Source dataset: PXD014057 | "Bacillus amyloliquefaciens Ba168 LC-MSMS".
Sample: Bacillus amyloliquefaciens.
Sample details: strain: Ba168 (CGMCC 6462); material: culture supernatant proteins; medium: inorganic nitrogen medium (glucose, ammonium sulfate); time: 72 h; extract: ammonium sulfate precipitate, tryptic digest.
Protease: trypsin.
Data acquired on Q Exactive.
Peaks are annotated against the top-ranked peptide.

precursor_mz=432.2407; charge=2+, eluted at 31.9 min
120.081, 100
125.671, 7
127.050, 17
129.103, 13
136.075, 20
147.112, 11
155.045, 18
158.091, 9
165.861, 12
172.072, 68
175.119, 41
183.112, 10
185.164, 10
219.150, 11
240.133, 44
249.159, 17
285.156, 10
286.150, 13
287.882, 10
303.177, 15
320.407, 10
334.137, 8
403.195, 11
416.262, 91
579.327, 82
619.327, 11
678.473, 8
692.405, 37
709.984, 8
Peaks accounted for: 175.119 [y1 +R]; 303.177 [y2 +Q]; 416.262 [y3 +L]; 579.327 [y4 +Y]; 692.405 [y5 +L]; 172.072 [b2 +GN]; 285.156 [b3 +L]; 158.091 [y1-17]; 286.150 [y2-17]; 155.045 [b2-17]; 136.075 [Imm-Y]
Ranking: {"GNLYLQR": "99%"}
Error: +0.9 ppm | Intensity explained: 56% | Bond coverage: 5 of 6 | Organism: Bacillus amyloliquefaciens | Observed mass: 862.467 Da | Residues whose order the peaks leave open: G1-N2